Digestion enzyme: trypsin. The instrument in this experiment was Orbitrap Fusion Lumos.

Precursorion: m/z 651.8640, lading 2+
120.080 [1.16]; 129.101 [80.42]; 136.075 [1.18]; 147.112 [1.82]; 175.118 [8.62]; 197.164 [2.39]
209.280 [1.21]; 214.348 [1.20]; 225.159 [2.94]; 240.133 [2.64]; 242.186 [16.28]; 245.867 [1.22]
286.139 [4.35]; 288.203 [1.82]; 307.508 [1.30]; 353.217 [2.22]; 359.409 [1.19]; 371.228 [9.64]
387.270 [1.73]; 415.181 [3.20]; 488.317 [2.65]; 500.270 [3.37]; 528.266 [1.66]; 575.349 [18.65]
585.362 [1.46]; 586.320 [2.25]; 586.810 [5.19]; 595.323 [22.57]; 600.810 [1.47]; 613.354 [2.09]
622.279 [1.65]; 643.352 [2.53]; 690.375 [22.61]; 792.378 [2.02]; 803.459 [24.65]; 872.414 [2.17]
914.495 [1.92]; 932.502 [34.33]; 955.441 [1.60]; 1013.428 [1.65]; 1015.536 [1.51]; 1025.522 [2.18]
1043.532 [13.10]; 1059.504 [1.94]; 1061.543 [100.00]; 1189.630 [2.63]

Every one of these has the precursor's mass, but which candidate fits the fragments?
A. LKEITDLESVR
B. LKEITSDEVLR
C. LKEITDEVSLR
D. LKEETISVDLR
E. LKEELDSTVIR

Option E.

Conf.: 99%
Peak identities: 175.12 = y1; 225.16 = b2-NH3; 242.19 = b2; 288.20 = y2; 353.22 = b3-H2O; 371.23 = b3; 387.27 = y3; 488.32 = y4; 500.27 = b4; 575.35 = y5; 585.36 = a5; 586.32 = y10-H2O^2+; 586.81 = y10-NH3^2+; 595.32 = y10^2+; 613.35 = b5; 643.35 = prec-NH3^2+; 690.38 = y6; 803.46 = y7; 914.50 = y8-H2O; 932.50 = y8; 1015.54 = b9; 1043.53 = y9-H2O; 1061.54 = y9; 1189.63 = y10